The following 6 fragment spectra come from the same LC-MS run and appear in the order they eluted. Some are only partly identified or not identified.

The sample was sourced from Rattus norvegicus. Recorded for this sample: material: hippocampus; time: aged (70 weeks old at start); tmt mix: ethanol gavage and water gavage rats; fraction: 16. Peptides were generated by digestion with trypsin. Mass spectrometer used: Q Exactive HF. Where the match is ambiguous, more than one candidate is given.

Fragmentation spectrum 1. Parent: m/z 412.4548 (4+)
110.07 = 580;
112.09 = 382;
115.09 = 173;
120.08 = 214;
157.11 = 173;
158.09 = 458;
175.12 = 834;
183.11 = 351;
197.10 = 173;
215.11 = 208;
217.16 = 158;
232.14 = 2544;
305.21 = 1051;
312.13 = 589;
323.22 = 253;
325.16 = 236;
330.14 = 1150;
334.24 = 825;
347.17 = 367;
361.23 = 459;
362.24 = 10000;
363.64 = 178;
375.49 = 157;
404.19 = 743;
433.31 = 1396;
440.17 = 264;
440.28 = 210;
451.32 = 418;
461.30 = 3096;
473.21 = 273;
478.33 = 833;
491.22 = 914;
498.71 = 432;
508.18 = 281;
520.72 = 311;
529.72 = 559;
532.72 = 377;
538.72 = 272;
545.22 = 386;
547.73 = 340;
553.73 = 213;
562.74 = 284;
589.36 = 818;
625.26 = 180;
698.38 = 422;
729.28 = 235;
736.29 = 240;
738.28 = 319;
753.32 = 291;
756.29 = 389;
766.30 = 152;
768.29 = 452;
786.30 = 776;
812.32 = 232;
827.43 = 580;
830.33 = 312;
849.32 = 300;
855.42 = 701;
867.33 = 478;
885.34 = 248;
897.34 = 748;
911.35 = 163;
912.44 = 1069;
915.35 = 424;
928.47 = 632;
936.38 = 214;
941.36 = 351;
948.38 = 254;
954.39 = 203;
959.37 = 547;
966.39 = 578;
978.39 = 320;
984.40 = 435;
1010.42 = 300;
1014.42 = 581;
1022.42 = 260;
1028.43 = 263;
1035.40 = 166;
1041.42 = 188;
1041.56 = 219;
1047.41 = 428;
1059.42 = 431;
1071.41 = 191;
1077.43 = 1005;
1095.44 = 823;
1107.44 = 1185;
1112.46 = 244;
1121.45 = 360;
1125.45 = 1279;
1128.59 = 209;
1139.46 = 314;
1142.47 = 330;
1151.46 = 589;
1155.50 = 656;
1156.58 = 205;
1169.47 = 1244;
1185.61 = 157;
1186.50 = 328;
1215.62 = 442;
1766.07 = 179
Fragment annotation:
* 175.12 = y1
* 232.14 = y2
* 347.17 = y3
* 404.19 = y4
* 491.22 = y5
* 959.37 = y9
* 529.72 = y10^2
* 1186.50 = y11
* 362.24 = b1
* 461.30 = b2
* 589.36 = b3
* 855.42 = b5
* 1156.58 = b8
* 157.11 = y1-18
* 158.09 = y1-17
* 215.11 = y2-17
* 330.14 = y3-17
* 473.21 = y5-18
* 941.36 = y9-18
* 1041.42 = y10-17
* 520.72 = y10-18^2
* 1169.47 = y11-17
* 334.24 = a1
* 433.31 = a2
* 827.43 = a5
* 1128.59 = a8
* 112.09 = Imm-R-17
* 305.21 = tag ion
Interpretation: [TMTpro]-GVQVETISSGDGR plus a calcium ion in place of two protons (+37.947 Da), site not determined
Certainty: 90%
Competing matches: n/a

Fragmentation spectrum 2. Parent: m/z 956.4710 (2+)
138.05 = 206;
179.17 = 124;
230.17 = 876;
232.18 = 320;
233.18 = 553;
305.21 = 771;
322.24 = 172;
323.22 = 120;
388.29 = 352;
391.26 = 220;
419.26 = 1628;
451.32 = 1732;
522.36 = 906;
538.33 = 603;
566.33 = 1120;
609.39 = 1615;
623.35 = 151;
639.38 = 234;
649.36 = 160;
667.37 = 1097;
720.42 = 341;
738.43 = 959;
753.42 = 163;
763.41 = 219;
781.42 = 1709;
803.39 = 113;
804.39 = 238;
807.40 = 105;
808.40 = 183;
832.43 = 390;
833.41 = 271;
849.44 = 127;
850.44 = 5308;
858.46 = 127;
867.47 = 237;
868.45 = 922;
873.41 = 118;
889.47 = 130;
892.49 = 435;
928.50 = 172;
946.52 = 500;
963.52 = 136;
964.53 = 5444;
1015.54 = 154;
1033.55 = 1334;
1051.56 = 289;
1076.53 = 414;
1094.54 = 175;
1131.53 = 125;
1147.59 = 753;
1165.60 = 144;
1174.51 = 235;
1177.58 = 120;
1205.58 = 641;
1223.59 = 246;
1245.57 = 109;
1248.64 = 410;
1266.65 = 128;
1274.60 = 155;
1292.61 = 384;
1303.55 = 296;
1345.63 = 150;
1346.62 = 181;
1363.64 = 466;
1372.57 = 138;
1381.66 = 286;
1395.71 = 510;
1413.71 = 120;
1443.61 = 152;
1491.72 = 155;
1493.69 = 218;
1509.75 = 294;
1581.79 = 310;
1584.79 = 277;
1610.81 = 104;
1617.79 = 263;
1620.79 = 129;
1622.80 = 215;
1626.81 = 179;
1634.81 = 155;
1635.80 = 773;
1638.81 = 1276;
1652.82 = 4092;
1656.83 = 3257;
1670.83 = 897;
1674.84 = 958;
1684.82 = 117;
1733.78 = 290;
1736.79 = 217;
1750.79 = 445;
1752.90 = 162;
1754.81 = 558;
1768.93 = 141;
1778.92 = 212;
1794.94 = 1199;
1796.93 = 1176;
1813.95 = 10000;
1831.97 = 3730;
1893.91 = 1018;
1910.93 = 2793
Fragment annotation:
* 451.32 = y1
* 522.36 = y2
* 609.39 = y3
* 738.43 = y4
* 867.47 = y5
* 964.53 = y6
* 1131.53 = y7
* 1245.57 = y8
* 1346.62 = y9
* 1493.69 = y10
* 419.26 = b1
* 566.33 = b2
* 667.37 = b3
* 781.42 = b4
* 1174.51 = b7
* 1303.55 = b8
* 720.42 = y4-18
* 946.52 = y6-18
* 1033.55 = y7-98
* 1147.59 = y8-98
* 1248.64 = y9-98
* 1395.71 = y10-98
* 649.36 = b3-18
* 763.41 = b4-18
* 850.44 = b5-98
* 1076.53 = b7-98
* 1205.58 = b8-98
* 1292.61 = b9-98
* 1372.57 = b9-18
* 1363.64 = b10-98
* 1443.61 = b10-18
* 391.26 = a1
* 538.33 = a2
* 639.38 = a3
* 753.42 = a4
* 305.21 = tag ion
Interpretation: [TMTpro]-NFTNS[Phospho]PEESAK[TMTpro]
Certainty: 99%
Competing matches: n/a

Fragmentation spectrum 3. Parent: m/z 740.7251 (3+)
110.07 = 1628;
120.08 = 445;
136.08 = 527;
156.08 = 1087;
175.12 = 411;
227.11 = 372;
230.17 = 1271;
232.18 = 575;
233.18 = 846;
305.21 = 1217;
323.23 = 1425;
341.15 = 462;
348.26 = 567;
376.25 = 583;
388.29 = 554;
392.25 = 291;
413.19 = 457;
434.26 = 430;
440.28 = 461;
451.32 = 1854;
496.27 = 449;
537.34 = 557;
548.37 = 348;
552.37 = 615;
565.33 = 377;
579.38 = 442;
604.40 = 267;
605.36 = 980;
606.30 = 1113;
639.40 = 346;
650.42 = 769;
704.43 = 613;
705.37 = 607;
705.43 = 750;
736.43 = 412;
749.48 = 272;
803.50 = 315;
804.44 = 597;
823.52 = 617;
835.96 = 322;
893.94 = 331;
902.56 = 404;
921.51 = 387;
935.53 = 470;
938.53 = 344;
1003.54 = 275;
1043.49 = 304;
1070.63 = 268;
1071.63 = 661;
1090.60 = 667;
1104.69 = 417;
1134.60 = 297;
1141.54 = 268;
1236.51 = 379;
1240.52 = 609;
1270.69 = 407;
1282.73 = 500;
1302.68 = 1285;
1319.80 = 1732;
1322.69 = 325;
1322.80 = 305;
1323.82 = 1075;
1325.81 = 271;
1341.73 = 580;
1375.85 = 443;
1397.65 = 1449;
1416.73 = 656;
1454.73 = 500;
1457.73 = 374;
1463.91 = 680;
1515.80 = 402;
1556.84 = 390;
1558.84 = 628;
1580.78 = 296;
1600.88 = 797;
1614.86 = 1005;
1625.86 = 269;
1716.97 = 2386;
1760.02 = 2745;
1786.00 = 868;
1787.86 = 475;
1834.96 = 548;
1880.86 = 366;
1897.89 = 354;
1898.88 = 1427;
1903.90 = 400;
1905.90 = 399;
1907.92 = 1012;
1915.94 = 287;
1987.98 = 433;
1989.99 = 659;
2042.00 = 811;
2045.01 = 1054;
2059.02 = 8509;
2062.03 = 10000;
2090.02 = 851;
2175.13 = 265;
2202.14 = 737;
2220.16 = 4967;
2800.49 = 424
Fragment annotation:
* 451.32 = y1
* 552.37 = y2
* 639.40 = y3
* 823.52 = y5
* 1134.60 = y8
* 1302.68 = y10
* 1416.73 = y11
* 1515.80 = y12
* 1614.86 = y13
* 434.26 = b1
* 606.30 = b3
* 705.37 = b4
* 804.44 = b5
* 1397.65 = b11
* 2220.16 = prec
* 305.21 = tag ion
Interpretation: [TMTpro]-EGDVVNPASSDALSTK[TMTpro], carrying a sodium ion in place of a proton (+21.982 Da) at an undetermined site
Certainty: 40%
Competing matches: n/a

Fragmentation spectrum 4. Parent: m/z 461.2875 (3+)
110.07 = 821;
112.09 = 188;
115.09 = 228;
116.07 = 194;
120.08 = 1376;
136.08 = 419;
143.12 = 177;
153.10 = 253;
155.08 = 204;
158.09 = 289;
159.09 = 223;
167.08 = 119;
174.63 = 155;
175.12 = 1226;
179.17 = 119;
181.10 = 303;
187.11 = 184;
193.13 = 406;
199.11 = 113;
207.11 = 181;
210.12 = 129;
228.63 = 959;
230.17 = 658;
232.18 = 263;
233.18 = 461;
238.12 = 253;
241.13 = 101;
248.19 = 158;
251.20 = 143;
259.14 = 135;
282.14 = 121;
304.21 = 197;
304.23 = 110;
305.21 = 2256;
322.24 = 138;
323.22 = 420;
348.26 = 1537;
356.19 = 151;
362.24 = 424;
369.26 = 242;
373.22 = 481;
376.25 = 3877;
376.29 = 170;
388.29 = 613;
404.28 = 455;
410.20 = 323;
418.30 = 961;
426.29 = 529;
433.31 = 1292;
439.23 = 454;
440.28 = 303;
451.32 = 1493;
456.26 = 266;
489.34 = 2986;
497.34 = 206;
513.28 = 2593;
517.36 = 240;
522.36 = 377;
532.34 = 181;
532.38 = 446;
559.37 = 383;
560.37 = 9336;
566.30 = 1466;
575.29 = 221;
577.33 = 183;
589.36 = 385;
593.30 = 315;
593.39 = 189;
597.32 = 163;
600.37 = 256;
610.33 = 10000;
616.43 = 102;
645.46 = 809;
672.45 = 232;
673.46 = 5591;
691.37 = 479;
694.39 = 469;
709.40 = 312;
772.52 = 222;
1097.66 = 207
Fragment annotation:
* 175.12 = y1
* 373.22 = y3
* 187.11 = y3^2
* 456.26 = y4
* 228.63 = y4^2
* 513.28 = y5
* 610.33 = y6
* 709.40 = y7
* 376.25 = b1
* 489.34 = b2
* 560.37 = b3
* 673.46 = b4
* 772.52 = b5
* 158.09 = y1-17
* 259.14 = y2-17
* 356.19 = y3-17
* 439.23 = y4-17
* 593.30 = y6-17
* 348.26 = a1
* 532.38 = a3
* 645.46 = a4
* 153.10 = internal T[Dehydrated]P-28
* 155.08 = internal PG
* 181.10 = internal T[Dehydrated]P
* 199.11 = internal PT
* 238.12 = internal PGT[Dehydrated]
* 282.14 = internal T[Dehydrated]PT
* 112.09 = Imm-R-17
* 305.21 = tag ion
Interpretation: [TMTpro]-ALALVPGT[Dehydrated]PTR
Certainty: 90%
Competing matches: n/a

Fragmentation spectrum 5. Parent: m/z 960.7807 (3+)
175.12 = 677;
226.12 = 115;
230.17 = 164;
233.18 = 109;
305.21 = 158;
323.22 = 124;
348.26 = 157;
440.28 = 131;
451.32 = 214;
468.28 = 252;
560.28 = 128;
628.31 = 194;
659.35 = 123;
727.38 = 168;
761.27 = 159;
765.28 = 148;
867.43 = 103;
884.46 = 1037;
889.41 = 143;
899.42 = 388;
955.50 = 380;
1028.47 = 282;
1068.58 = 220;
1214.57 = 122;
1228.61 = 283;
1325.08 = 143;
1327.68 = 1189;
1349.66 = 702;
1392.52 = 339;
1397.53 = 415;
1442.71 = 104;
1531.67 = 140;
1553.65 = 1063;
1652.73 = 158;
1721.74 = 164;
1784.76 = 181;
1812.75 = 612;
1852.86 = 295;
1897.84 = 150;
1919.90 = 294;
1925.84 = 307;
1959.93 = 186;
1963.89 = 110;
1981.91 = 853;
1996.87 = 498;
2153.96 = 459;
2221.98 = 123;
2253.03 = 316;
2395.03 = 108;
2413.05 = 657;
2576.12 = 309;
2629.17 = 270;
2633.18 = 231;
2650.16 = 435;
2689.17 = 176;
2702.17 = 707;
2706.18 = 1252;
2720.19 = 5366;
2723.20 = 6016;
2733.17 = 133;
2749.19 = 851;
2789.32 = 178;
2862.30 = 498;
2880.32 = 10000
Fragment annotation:
* 175.12 = y1
* 560.28 = y5
* 659.35 = y6
* 884.46 = y8
* 955.50 = y9
* 1068.58 = y10
* 1228.61 = y11
* 1327.68 = y12
* 1852.86 = y17
* 1981.91 = y18
* 2153.96 = y20
* 2253.03 = y21
* 2413.05 = y22
* 468.28 = b1
* 628.31 = b2
* 727.38 = b3
* 899.42 = b5
* 1028.47 = b6
* 1214.57 = b8
* 1553.65 = b11
* 1652.73 = b12
* 1812.75 = b13
* 1925.84 = b14
* 1996.87 = b15
* 2221.98 = b17
* 867.43 = y8-17
* 1963.89 = y18-18
* 2395.03 = y22-18
* 2689.17 = b22-17
* 440.28 = a1
* 1784.76 = a13
* 1897.84 = a14
* 2880.32 = prec
* 305.21 = tag ion
Interpretation: [TMTpro]-YC[Carbamidomethyl]VGDEVSMADVC[Carbamidomethyl]LAPQVANAER with a sodium ion in place of a proton (+21.982 Da); the site is not settled
Certainty: 90%
Competing matches: n/a

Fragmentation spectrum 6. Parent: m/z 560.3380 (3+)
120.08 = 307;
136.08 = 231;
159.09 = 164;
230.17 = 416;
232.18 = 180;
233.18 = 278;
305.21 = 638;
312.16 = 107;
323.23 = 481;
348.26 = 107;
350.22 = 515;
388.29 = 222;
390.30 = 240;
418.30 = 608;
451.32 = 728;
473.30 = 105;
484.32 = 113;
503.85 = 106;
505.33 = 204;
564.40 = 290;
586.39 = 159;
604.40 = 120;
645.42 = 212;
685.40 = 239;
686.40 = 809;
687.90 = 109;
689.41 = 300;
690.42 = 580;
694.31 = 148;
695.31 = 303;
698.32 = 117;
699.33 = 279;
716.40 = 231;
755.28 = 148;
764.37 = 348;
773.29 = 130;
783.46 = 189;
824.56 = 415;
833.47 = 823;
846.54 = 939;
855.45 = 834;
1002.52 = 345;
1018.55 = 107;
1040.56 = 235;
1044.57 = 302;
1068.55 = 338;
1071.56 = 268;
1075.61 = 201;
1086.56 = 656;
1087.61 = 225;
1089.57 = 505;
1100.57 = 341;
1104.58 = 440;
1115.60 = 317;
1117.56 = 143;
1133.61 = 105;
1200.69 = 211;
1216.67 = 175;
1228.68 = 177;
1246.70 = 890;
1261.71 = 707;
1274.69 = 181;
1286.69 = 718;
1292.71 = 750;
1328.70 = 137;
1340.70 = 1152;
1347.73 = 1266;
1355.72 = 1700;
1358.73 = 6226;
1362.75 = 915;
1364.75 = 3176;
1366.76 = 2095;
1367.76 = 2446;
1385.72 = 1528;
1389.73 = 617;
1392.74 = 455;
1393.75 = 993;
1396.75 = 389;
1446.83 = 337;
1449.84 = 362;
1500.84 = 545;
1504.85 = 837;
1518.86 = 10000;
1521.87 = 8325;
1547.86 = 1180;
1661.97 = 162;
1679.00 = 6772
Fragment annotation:
* 451.32 = y1
* 564.40 = y2
* 824.56 = y4
* 1075.61 = y6
* 1261.71 = y8
* 418.30 = b1
* 505.33 = b2
* 604.40 = b3
* 855.45 = b5
* 1002.52 = b6
* 1115.60 = b7
* 1228.68 = b8
* 586.39 = b3-18
* 390.30 = a1
* 1087.61 = a7
* 1200.69 = a8
* 1679.00 = prec
* 120.08 = Imm-F
* 305.21 = tag ion
Interpretation: [TMTpro]-ISVNDFIIK[TMTpro] + a sodium ion in place of a proton (+21.982 Da) (site open)
Certainty: 40%
Competing matches: n/a